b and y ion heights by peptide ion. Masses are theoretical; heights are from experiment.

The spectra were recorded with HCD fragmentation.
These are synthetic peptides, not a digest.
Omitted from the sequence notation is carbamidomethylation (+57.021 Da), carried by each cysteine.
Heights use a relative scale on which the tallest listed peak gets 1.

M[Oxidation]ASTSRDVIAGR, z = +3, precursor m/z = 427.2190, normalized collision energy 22
531.289(1.000) [y10 2+], 566.807(0.433) [y11 2+],
487.773(0.214) [y9 2+], 303.178(0.188) [y3],
416.262(0.158) [y4], 219.080(0.150) [b2],
437.249(0.072) [y8 2+], 432.698(0.047) [b8 2+],
232.140(0.033) [y2], 208.634(0.032) [y4 2+],
383.163(0.024) [b7 2+], 306.112(0.018) [b3],
864.388(0.017) [b8], 515.330(0.013) [y5],
489.240(0.012) [b9 2+], 393.733(0.011) [y7 2+],
175.119(0.011) [y1], 630.357(0.010) [y6],
152.092(0.009) [y3 2+], 325.650(0.008) [b6 2+],
765.320(0.008) [b7]

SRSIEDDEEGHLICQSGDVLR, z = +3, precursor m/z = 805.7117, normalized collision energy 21
684.805(1.000) [b12 2+], 741.347(0.777) [b13 2+],
628.263(0.611) [b11 2+], 934.441(0.511) [y8],
1047.525(0.455) [y9], 1014.932(0.292) [b18 2+],
677.848(0.250) [y12 2+], 774.410(0.249) [y7],
175.119(0.212) [y1], 864.404(0.209) [y15 2+],
821.362(0.187) [b14 2+], 885.392(0.156) [b15 2+],
1160.609(0.150) [y10], 803.353(0.148) [b7],
387.271(0.139) [y3], 646.352(0.135) [y6],
688.326(0.127) [b6], 1121.008(0.118) [b20 2+],
1064.466(0.115) [b19 2+], 1061.438(0.097) [b9],
1118.460(0.075) [b10], 573.299(0.075) [b5],
559.320(0.072) [y5]

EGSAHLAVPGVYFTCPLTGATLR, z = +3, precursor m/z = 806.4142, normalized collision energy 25
828.494(1.000) [y8], 765.389(0.525) [b8],
988.524(0.269) [y9], 1018.532(0.265) [b11],
591.301(0.242) [b12 2+], 1089.572(0.216) [y10],
414.751(0.206) [y8 2+], 494.766(0.183) [y9 2+],
517.309(0.160) [y5], 715.359(0.154) [b14 2+],
509.769(0.152) [b11 2+], 1181.595(0.137) [b12],
666.321(0.125) [b7], 618.357(0.117) [y6],
664.835(0.104) [b13 2+], 826.927(0.101) [y15 2+],
1236.641(0.071) [y11], 618.824(0.067) [y11 2+],
795.375(0.066) [b15 2+], 545.290(0.057) [y10 2+],
700.356(0.055) [y12 2+], 919.463(0.051) [b10],
911.980(0.049) [y17 2+], 731.441(0.048) [y7],
175.119(0.047) [y1], 389.251(0.037) [y3],
1328.663(0.036) [b13], 876.461(0.033) [y16 2+],
460.288(0.033) [y4], 1399.704(0.031) [y12],
1589.742(0.028) [b15], 968.522(0.023) [y18 2+],
288.203(0.023) [y2], 298.145(0.023) [b6 2+],
1429.711(0.022) [b14], 979.477(0.021) [b19 2+],
595.283(0.020) [b6], 778.401(0.018) [y14 2+],
460.235(0.015) [b10 2+], 482.199(0.012) [b5],
187.071(0.011) [b2]

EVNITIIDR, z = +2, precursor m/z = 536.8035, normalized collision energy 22
617.362(1.000) [y5], 844.489(0.427) [y7],
403.230(0.288) [y3], 516.314(0.251) [y4],
229.118(0.237) [b2], 343.161(0.192) [b3],
730.446(0.161) [y6], 175.119(0.108) [y1]

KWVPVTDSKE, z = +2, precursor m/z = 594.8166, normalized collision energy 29
775.383(1.000) [y7], 414.250(0.712) [b3],
363.187(0.294) [y3], 874.452(0.282) [y8],
1060.531(0.147) [y9], 579.262(0.146) [y5],
315.182(0.130) [b2], 826.446(0.122) [b7],
276.155(0.102) [y2], 913.478(0.068) [b8],
148.060(0.060) [y1], 478.214(0.059) [y4],
610.371(0.042) [b5], 388.195(0.040) [y7 2+],
678.330(0.028) [y6], 711.419(0.023) [b6],
1041.573(0.017) [b9], 521.290(0.015) [b9 2+],
437.729(0.015) [y8 2+], 511.303(0.014) [b4],
457.243(0.003) [b8 2+]

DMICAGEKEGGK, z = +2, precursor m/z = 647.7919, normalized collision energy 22
647.336(1.000) [y6], 524.758(0.154) [y10 2+],
935.425(0.144) [y9], 590.278(0.113) [y11 2+],
704.357(0.083) [y7], 247.075(0.081) [b2],
775.394(0.071) [y8], 468.216(0.071) [y9 2+],
360.159(0.052) [b3], 261.156(0.050) [y3],
518.293(0.034) [y5], 1034.428(0.028) [b9],
1048.509(0.028) [y10], 520.189(0.026) [b4],
777.291(0.024) [b7], 591.227(0.018) [b5],
390.198(0.011) [y4], 1148.471(0.011) [b11],
147.113(0.005) [y1], 204.134(0.003) [y2]

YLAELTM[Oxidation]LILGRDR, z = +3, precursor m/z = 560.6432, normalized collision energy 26
702.387(1.000) [y12 2+], 277.155(0.197) [b2],
666.869(0.156) [y11 2+], 758.929(0.102) [y13 2+],
602.348(0.089) [y10 2+], 545.805(0.052) [y9 2+],
348.192(0.030) [b3], 175.119(0.015) [y1],
477.234(0.011) [b4], 495.282(0.008) [y8 2+],
308.680(0.004) [y5 2+], 590.318(0.003) [b5],
252.138(0.003) [y4 2+], 421.764(0.002) [y7 2+],
290.146(0.001) [y2], 365.222(0.001) [y6 2+],
616.353(0.001) [y5], 503.268(0.001) [y4]